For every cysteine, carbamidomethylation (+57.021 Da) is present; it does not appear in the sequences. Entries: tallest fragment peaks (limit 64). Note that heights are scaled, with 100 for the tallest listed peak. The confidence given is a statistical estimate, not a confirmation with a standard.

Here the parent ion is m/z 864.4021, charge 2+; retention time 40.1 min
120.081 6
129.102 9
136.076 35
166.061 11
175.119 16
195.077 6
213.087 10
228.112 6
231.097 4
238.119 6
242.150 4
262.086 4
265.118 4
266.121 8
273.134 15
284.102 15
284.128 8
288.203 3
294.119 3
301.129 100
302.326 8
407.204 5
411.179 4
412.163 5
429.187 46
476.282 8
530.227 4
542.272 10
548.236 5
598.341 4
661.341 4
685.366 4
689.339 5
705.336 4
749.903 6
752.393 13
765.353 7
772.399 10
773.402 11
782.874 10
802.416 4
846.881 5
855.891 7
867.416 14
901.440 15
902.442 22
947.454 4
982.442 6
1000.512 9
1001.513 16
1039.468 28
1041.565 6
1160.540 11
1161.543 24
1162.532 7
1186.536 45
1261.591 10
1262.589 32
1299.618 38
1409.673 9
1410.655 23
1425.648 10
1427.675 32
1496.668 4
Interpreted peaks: 175.119 [y1 +R], 288.203 [y2 +L], 476.282 [y4 +ST], 752.393 [y6 +FE], 867.416 [y7 +D], 982.442 [y8 +D], 1039.468 [y9 +G], 1186.536 [y10 +F], 1299.618 [y11 +L], 1427.675 [y12 +Q], 782.874 [y13++ +H], 301.129 [b2 +YH], 429.187 [b3 +Q], 542.272 [b4 +L], 689.339 [b5 +F], 1409.673 [y12-H2O], 1410.655 [y12-NH3], 705.336 [y12-H2O++], 411.179 [b3-H2O], 412.163 [b3-NH3], 273.134 [a2], 661.341 [a5], 855.891 [precursor-NH3++], 242.150 [int QL], 120.081 [immonium F], 136.076 [immonium Y]
Candidate: YHQLFGDDFESTLR (prob. 0.99)
PTMs: none
Calculated monoisotopic mass: 1726.7951 Da
Error: -3.2 ppm
Bond coverage: 11 of 13
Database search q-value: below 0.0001
Observed mass: 1726.790 Da
Order taken from the database: F9-E10, S11-T12
Likely co-fragmented peptide: ETAYTCVESSYFLR [z=2] - 231.097 [b2], 685.366 [y5], 772.399 [y6], 901.440 [y7], 1000.512 [y8], 1160.540 [y9], 1261.591 [y10]

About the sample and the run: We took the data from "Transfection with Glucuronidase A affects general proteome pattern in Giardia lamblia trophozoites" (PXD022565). organism=Giardia duodenalis assemblage B. Conditions of this sample: strain: WBC6; material: trophozoites; genotype: wild type (untransfected); medium: modified TYI-S-33. For digestion, trypsin was used. Fragmentation: HCD; instrument: Q Exactive HF.